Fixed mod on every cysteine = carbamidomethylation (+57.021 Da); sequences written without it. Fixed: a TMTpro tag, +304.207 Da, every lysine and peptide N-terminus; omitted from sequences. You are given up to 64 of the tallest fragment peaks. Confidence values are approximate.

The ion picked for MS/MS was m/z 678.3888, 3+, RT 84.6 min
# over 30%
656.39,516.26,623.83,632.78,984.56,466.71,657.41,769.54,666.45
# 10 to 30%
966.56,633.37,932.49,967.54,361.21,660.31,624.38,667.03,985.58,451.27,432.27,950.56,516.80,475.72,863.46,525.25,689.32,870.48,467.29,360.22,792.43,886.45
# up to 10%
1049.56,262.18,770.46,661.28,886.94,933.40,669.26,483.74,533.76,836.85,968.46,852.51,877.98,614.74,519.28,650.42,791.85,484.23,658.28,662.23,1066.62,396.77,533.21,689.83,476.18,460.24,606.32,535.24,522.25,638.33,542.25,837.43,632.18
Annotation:
| m/z | ion |
|---|---|
| 262.18 | y2 |
| 361.21 | y3 |
| 432.27 | b6^2 |
| 460.24 | y4 |
| 475.72 | b7^2 |
| 483.74 | y9-18^2 |
| 516.26 | b8-18^2 |
| 519.28 | b2 |
| 525.25 | b8^2 |
| 606.32 | b3 |
| 623.83 | b10-18^2 |
| 632.78 | b10^2 |
| 638.33 | y6-18 |
| 656.39 | y6 |
| 657.41 | y6+i |
| 689.32 | b11^2 |
| 769.54 | y7 |
| 770.46 | y7+i |
| 792.43 | b5 |
| 852.51 | y8-18 |
| 863.46 | b6 |
| 870.48 | y8 |
| 886.45 | b15^2 |
| 932.49 | b7-18 |
| 933.40 | b7-18+i |
| 950.56 | b7 |
| 966.56 | y9-18 |
| 984.56 | y9 |
| 985.58 | y9+i |
| 1049.56 | b8 |
| 1066.62 | y10-17 |
Match: TLSADASVNTLPVVVSR
Confidence: near certain, 99%
Modifications: only the fixed ones | Formula: C82[13C]7H154N22[15N]2O29 | Calculated monoisotopic mass: 2032.1489 Da | Precursor mass error: -2.1 ppm | Matched intensity: 65% | Bond coverage: 12 of 16 | Protein's organism: Homo sapiens | Observed mass: 2032.145 Da | Order taken from the database: T1-L2, A4-D5, P12-V13, S16-R17

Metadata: Organism of origin: Homo sapiens. Sample conditions: strain: Ramos; material: cells; extract: streptavidin enrichment of probe-labelled proteins (protein-directed ABPP); method: TMT multiplex, MS3, Orbitrap; multiplexed conditions: DMSO or competitors FWG-1A, FWG-1B, FWG-2A, FWG-2B (50 µM, 3 h) followed by alkyne probes FWG-3A, FWG-3B, FWG-4A, FWG-4B (10 µM, 1 h); fraction: 07. Protease: trypsin. The fragmentation method was CID. Fragments were measured at unit resolution, so match them within 0.5 m/z.